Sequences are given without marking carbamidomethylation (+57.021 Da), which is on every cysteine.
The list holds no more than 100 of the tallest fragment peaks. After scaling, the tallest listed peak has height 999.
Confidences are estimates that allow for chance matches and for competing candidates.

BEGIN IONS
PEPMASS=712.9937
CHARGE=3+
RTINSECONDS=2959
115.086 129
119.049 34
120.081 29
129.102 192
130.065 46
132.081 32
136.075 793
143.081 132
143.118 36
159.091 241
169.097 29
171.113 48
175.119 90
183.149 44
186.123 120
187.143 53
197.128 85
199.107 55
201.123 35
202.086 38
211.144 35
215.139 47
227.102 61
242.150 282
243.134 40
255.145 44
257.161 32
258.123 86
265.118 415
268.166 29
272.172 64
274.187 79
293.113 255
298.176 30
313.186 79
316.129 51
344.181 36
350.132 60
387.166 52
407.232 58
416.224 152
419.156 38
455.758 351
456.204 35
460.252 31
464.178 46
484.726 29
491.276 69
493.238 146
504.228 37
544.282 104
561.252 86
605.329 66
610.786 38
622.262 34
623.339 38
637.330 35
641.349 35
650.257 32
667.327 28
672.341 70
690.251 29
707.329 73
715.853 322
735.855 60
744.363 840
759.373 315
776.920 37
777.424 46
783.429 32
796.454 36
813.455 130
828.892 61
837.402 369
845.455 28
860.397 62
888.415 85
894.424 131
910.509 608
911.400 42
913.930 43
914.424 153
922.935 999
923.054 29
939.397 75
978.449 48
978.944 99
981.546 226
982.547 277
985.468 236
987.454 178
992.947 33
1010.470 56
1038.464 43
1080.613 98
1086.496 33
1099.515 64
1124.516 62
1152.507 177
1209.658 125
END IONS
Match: no peptide assigned
Observed mass: 2135.959 Da

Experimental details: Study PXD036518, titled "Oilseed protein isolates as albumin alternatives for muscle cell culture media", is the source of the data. The sample: organism: Glycine max; material: soybean protein isolate; extract: alkaline extraction, acid precipitation, soluble at pH 7.2, ultrafiltration 3 kDa. The digest was prepared with trypsin. Mass spectrometer: Orbitrap Exploris 480. Fragmentation method: HCD.